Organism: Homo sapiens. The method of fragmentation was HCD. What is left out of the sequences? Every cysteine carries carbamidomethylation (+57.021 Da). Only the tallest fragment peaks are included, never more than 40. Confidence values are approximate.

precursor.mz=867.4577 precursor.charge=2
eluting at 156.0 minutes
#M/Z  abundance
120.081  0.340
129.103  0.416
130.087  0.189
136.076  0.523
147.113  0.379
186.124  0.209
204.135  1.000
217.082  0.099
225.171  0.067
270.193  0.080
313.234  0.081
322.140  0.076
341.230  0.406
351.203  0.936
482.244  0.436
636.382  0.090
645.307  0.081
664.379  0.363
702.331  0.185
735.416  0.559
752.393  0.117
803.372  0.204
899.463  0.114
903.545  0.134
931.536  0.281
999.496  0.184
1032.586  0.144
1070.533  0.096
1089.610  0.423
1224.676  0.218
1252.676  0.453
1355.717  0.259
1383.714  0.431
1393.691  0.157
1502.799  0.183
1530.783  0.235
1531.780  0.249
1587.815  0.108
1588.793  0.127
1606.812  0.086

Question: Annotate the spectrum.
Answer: y(1) +K at 147.113, y(2) +G at 204.135, y(3) +F at 351.203, y(4) +M at 482.244, y(5) +Y at 645.307, y(6) +G at 702.331, y(7) +T at 803.372, y(9) +PV at 999.496, y(10) +A at 1070.533, y(13) +PPE at 1393.691, b(2) +RI at 270.193, b(3) +A at 341.230, b(6) +PPE at 664.379, b(7) +A at 735.416, b(9) +PV at 931.536, b(10) +T at 1032.586, b(11) +G at 1089.610, b(12) +Y at 1252.676, b(13) +M at 1383.714, b(14) +F at 1530.783, b(15) +G at 1587.815, y(1)-H2O at 129.103, y(1)-NH3 at 130.087, y(2)-H2O at 186.124, a(3) at 313.234, a(6) at 636.382, a(9) at 903.545, a(12) at 1224.676, a(13) at 1355.717, internal TGY at 322.140, F immonium at 120.081, Y immonium at 136.076, b(14) M+1 at 1531.780

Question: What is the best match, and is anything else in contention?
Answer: RIAPPEAPVTGYMFGK
Reliability: secure
Competing matches: none close

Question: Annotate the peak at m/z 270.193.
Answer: m/z 270.193 is due to b(2), that is, the first 2 residues (RI), charge 1+.

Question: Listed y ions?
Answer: y1, y2, y3, y4, y5, y6, y7, y9, y10 and y13.